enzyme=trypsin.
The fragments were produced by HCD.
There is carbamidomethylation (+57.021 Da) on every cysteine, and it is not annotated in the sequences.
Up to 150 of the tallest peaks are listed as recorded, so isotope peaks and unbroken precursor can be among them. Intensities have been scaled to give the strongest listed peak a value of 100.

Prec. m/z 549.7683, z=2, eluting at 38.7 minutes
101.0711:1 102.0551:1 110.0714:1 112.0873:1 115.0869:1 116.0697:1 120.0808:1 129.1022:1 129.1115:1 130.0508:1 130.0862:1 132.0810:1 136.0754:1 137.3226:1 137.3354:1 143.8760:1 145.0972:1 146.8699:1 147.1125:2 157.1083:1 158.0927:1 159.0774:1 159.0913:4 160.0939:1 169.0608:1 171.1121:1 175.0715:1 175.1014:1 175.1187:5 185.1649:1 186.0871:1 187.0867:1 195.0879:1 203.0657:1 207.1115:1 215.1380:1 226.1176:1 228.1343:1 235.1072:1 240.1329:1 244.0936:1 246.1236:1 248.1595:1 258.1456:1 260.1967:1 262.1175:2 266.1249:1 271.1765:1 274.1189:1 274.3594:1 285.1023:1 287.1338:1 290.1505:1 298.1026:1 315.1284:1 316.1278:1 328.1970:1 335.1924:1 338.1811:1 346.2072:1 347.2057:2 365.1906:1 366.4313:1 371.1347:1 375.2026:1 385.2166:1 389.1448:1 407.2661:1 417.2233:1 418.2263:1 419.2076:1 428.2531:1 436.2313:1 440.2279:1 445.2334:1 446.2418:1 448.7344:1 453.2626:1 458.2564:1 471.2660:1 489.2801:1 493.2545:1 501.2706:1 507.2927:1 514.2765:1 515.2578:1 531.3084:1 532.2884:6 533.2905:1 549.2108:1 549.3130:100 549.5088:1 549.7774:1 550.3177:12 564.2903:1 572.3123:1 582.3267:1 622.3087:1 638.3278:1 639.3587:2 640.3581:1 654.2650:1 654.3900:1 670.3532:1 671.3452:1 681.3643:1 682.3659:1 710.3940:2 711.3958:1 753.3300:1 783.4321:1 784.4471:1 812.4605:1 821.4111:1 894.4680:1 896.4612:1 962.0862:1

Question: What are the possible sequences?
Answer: DSWAGHVAQK
ID confidence: firm

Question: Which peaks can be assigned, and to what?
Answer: 101.0711: imm Q; 110.0714: imm H; 129.1022: y1-H2O; 130.0862: y1-NH3; 147.1125: y1; 159.0913: imm W; 160.0939: imm W isotope; 175.0715: a2; 203.0657: b2; 258.1456: y2-NH3; 266.1249: int. AGH; 328.1970: y3-H2O; 346.2072: y3; 365.1906: int. AGHV; 371.1347: b3-H2O; 389.1448: b3; 428.2531: y4-NH3; 436.2313: int. HVAQ; 440.2279: y8-NH3++; 448.7344: y8++; 639.3587: y6; 640.3581: y6 isotope; 654.2650: b6; 710.3940: y7; 711.3958: y7 isotope; 753.3300: b7

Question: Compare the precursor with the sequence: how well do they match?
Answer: Calculated m/z 549.7700 implies an error of -3.1 ppm.